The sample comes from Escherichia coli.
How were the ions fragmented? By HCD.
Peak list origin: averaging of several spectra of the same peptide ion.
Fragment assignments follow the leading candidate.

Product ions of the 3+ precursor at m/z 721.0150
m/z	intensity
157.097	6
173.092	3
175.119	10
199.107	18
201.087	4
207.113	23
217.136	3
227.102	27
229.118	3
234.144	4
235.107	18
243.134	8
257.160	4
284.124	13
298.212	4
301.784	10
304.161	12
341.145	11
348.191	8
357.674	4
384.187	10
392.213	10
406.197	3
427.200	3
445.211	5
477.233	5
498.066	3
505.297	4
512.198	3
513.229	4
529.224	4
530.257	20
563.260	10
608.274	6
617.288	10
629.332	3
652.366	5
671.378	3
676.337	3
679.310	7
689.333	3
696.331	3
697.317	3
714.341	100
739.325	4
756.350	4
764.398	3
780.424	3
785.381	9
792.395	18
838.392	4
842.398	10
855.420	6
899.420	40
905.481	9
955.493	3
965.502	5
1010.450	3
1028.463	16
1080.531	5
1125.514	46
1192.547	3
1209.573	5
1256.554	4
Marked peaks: {"175.119": "y(1)", "199.107": "internal PE-CO", "207.113": "a(2)", "227.102": "internal PE", "235.107": "b(2)", "243.134": "internal LE", "284.124": "internal PEG", "298.212": "internal LAL", "304.161": "y(2)", "341.145": "internal PEGG", "348.191": "b(3)", "357.674": "y(6)^2", "384.187": "y(7)-H2O^2", "406.197": "internal YLE", "445.211": "internal EMLA", "477.233": "b(4)", "513.229": "y(4)-NH3", "530.257": "y(4)", "563.260": "y(11)^2", "608.274": "b(5)", "617.288": "y(5)", "696.331": "y(6)-H2O", "697.317": "y(6)-NH3", "714.341": "y(6)", "764.398": "a(7)", "785.381": "y(7)", "792.395": "b(7)", "842.398": "y(8)", "899.420": "y(9)", "905.481": "b(8)", "1010.450": "y(10)-H2O", "1028.463": "y(10)", "1125.514": "y(11)", "1256.554": "y(12)"}
Possible peptides:
#1 AYLEMLALMPEGGAPSPEER [0.99]
Calculated mass: 2160.0231 Da | Backbone bonds with an ion: 16 of 19 | Protein match: Ferric citrate uptake sigma factor FecI (fecI, P23484) | Residues: 85-104 | Residues the ladder does not order: A1-Y2, L6-A7, P17-E18